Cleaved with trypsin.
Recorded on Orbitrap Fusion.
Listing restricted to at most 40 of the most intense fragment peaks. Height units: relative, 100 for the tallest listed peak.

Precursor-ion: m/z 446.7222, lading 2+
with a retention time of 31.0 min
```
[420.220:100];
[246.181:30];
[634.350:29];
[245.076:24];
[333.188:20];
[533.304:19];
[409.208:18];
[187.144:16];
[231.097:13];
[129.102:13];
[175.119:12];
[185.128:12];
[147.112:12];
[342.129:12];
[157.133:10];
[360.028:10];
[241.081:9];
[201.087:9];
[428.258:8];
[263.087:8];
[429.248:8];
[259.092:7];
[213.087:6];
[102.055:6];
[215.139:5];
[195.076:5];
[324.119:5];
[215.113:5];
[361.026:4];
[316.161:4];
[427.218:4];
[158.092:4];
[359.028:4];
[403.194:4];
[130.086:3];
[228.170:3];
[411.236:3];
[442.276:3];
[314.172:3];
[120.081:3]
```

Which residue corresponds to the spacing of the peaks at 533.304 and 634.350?
The interval measures 101.046 and matches threonine (T), residue mass 101.048.

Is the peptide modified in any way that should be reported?
No, there is none to report.

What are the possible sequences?
  EETISGTR (secure)

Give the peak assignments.
420.220 → y4
634.350 → y6
333.188 → y3
533.304 → y5
187.144 → int. TI-CO
231.097 → a2
175.119 → y1
342.129 → b3-H2O
241.081 → b2-H2O
259.092 → b2
102.055 → a1
215.139 → int. TI
316.161 → y3-NH3
158.092 → y1-NH3
403.194 → y4-NH3